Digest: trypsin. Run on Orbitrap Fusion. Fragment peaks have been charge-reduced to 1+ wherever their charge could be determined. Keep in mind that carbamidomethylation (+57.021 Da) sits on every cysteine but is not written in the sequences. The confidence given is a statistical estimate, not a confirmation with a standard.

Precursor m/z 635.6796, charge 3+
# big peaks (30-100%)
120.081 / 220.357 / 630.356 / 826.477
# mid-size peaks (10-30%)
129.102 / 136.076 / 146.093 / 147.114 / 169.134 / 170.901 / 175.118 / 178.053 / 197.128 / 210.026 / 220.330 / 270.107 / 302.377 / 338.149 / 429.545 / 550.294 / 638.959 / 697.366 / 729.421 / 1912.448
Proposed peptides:
* AEHVLFPGDIPVIQVDR, 90%
PTMs: none
Chemical formula: C87H137N23O25
Share of listed intensity explained: 62%
Cleavages seen: 7 of 16
Neutral mass: 1904.017 Da
Residues the ladder does not order: A1-H3, V4-L5, P7-I10, I13-D16
Fragment ions: y1+ = 175.118, y5+ = 630.356, y6+ = 729.421, y7+ = 826.477, b3+ = 338.149, b5+ = 550.294, b6+ = 697.366, PV-CO internal = 169.134, PV internal = 197.128, PGD internal = 270.107, imm F = 120.081